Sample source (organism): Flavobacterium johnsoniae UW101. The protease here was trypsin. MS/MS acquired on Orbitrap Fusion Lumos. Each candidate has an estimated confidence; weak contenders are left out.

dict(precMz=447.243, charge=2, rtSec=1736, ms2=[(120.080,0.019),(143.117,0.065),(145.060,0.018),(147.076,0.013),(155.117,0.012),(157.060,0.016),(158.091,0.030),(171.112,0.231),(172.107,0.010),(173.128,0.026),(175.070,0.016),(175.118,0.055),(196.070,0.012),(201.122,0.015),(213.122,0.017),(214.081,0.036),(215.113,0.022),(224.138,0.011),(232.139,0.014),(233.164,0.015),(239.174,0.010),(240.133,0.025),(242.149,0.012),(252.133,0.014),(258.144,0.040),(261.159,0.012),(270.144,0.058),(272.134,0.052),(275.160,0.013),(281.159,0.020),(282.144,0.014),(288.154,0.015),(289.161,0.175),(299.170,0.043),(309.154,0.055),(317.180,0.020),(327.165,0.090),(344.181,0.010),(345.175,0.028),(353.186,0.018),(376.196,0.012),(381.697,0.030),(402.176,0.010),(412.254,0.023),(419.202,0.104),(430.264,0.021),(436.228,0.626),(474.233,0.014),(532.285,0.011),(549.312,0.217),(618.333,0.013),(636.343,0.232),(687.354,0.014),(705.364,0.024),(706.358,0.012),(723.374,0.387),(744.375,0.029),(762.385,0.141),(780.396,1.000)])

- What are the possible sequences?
  IGSSIFGGR
Estimated confidence: confident

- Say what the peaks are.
  120.080 [imm(F)] | 143.117 [a2] | 145.060 [int GS] | 147.076 [int SS-CO] | 157.060 [int SS-H2O] | 158.091 [y1-NH3] | 171.112 [b2] | 173.128 [int SI-CO] | 175.070 [int SS] | 175.118 [y1] | 201.122 [int SI] | 215.113 [y2-NH3] | 232.139 [y2] | 233.164 [int IF-CO] | 240.133 [b3-H2O] | 258.144 [b3] | 261.159 [int IF] | 270.144 [int SSI-H2O] | 272.134 [y3-NH3] | 275.160 [y5²⁺] | 288.154 [int SSI] | 289.161 [y3] | 317.180 [a4] | 327.165 [b4-H2O] | 345.175 [b4] | 353.186 [y7-H2O²⁺] | 381.697 [y8-H2O²⁺] | 419.202 [y4-NH3] | 436.228 [y4] | 532.285 [y5-NH3] | 549.312 [y5] | 618.333 [y6-H2O] | 636.343 [y6] | 705.364 [y7-H2O] | 723.374 [y7] | 762.385 [y8-H2O] | 780.396 [y8]

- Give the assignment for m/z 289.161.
  The signal at m/z 289.161 is annotated y3: the last 3 residues (GGR), charge 1+.

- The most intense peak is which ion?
  m/z 780.396 represents y8, namely the last 8 residues (GSSIFGGR), charge 1+.

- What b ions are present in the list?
  b2, b3 and b4.

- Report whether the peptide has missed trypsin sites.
  None.